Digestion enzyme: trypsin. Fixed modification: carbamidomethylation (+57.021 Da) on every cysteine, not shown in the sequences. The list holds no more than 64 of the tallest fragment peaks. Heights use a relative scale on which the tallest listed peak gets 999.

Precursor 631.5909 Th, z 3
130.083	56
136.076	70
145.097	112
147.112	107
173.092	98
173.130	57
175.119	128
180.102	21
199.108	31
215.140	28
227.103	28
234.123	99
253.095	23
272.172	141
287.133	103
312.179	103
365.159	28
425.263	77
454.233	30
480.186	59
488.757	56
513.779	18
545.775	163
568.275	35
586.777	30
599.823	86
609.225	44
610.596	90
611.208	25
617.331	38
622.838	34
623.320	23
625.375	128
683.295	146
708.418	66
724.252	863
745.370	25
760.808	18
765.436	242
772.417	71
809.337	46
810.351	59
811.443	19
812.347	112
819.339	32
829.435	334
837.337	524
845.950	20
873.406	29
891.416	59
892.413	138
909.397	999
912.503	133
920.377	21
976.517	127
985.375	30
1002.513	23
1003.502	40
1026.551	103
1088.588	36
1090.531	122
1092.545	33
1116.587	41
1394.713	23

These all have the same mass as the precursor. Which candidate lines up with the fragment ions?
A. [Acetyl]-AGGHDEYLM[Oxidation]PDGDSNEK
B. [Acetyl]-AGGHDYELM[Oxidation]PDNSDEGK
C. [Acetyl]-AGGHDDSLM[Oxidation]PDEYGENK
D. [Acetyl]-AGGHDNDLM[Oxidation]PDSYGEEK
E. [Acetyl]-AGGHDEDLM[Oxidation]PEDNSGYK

[Acetyl]-AGGHDEDLM[Oxidation]PEDNSGYK, labeled E. Match counts for b and y ions: 4 for A, 3 for B, 3 for C, 3 for D and 11 for E.

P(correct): 99%
Peak assignments:
y1: 147.112
y4: 454.233
y5: 568.275
y6: 683.295
y7: 812.347
y8: 909.397
b4: 365.159
b5: 480.186
b6: 609.225
b7: 724.252
b8: 837.337
b8-H2O: 819.339
b9-CH4SO: 920.377
int PE-CO: 199.108
int PE: 227.103
int HD: 253.095
immonium Y: 136.076